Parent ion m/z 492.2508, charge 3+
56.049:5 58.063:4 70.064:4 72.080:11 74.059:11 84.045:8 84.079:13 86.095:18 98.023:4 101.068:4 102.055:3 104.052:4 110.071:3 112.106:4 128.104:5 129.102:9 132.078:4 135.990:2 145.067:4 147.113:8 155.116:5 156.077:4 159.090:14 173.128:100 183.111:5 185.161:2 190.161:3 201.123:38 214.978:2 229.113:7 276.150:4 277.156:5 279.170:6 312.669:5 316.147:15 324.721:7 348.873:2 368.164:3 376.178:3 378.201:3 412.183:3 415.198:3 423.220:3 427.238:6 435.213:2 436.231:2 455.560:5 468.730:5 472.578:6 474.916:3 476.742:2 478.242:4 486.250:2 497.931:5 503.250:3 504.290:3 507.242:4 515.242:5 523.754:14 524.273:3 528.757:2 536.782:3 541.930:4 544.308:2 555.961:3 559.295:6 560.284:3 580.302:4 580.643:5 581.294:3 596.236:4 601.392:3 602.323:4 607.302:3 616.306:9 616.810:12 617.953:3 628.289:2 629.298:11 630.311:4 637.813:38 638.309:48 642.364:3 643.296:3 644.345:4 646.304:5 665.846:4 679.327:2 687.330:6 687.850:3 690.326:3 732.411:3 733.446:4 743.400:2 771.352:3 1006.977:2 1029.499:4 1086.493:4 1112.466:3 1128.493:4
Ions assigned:
- 147.113: y1 +K
- 74.059: y1++
- 276.150: y2 +E
- 423.220: y3 +F
- 560.284: y4 +H
- 523.754: y7++ +WK[+43.0058]E
- 580.302: y8++ +L
- 637.813: y9++ +D
- 201.123: b2 +TV
- 316.147: b3 +D
- 129.102: y1-H2O
- 1029.499: y7-NH3
- 515.242: y7-NH3++
- 629.298: y9-NH3++
- 183.111: b2-H2O
- 173.128: a2
- 486.250: p-H2O+++
- 415.198: internal-DLW
- 72.080: imm(V)
- 84.045: imm(E-H2O)
- 86.095: imm(L/I)
- 102.055: imm(E)
- 110.071: imm(H)
- 159.090: imm(W)
- 638.309: y9++ 13C
Assignment: TVDLWK[+43.0058]EHFEK (85%)
Mods: carbamylation on K6
Theoretical neutral mass: 1473.7252 Da
Precursor error: +3.6 ppm
Intensity explained: 56%
Cleavages seen: 7 of 10
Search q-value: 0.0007
Observed mass: 1473.731 Da

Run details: Species of origin: Morus alba. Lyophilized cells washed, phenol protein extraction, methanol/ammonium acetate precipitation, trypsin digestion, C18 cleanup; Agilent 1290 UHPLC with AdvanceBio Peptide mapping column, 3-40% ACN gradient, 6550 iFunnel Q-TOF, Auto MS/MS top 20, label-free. Recorded for this sample: material: suspension culture cells; extract: total protein, phenol extraction, tryptic digest. Digestion protease: trypsin. Note that the data were acquired on 6550 iFunnel Q-TOF LC/MS with CID fragmentation.